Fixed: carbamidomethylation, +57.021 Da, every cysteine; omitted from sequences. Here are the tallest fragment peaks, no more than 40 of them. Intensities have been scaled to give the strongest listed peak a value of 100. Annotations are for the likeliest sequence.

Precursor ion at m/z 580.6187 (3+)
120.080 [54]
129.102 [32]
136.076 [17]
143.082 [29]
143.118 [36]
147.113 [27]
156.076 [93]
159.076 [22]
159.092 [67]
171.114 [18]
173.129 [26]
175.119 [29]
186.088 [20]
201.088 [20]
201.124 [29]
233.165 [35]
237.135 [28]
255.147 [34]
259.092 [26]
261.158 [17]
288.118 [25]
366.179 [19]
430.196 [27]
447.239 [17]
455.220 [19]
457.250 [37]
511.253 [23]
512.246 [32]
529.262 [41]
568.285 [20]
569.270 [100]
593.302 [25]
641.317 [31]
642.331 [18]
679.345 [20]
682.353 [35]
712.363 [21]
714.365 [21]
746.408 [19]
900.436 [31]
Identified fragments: b_2 = 143.08; y_1 = 156.08; int(GGA) = 186.09; y_2-H2O = 237.14; y_2 = 255.15; int(TGE) = 288.12; y_3-H2O = 366.18; b_5 = 430.20; y_4 = 455.22; b_6-H2O = 511.25; y_5 = 512.25; b_6 = 529.26; y_6 = 569.27; y_7 = 682.35
Assignment: AATGEVISAEELGGAEVH, probability 99%
Chemical formula: C73H118N20O29; Backbone bonds with an ion: 9 of 17; From protein: Propionyl CoA carboxylase beta subunit (lpg1827, Q5ZUH1); Protein's organism: Legionella pneumophila; Stretches of unproven order: T3-E5, I7-E11, A15-E16

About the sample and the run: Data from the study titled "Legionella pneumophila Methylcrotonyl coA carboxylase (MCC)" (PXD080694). The study covers Legionella pneumophila subsp. pneumophila and Legionella pneumophila subsp. pneumophila str. Philadelphia 1. Endogenous methylcrotonyl-CoA carboxylase from Legionella pneumophila was purified by affinity chromatography and resolved by SDS-PAGE. Excised gel bands were analysed by mass spectrometry to confirm the protein components identified in the cryo-EM structure. StrepXT affinity purification, SDS-PAGE, gel band excision, digestion, LC-MS/MS on Orbitrap Exploris 240. Conditions of this sample: strain: Philadelphia 1 (ATCC 33152); extract: StrepXT affinity purification, SDS-PAGE gel band. The proteins had been digested by trypsin. What were the spectra measured on? Orbitrap Exploris 240.